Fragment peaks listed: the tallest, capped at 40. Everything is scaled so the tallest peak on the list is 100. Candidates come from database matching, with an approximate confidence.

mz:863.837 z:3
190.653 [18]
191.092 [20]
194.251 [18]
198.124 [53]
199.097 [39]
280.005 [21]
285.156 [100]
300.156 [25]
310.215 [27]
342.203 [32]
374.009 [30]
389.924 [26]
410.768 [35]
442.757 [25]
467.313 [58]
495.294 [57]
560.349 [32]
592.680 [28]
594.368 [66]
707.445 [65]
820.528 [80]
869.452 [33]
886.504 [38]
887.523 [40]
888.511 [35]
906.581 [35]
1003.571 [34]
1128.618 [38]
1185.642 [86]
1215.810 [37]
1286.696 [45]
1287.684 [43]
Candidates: {"(cam)-LNPLVLLLDAALTGELDVVQQAVK": 0.40}
Measured neutral mass: 2588.489 Da
Annotation: 285.156 b2, 300.156 int(LDA), 310.215 int(PLV), 342.203 int(LLD), 495.294 b4, 594.368 b5, 707.445 b6, 820.528 b7, 886.504 y8, 1128.618 y10, 1185.642 y11, 1286.696 y12

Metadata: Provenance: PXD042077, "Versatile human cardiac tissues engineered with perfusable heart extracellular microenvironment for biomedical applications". The sample was taken from Sus scrofa domesticus. Sample details: material: decellularized heart extracellular matrix hydrogel. Enzyme: trypsin. Peptides were fragmented with HCD and the spectra were recorded on Q Exactive HF.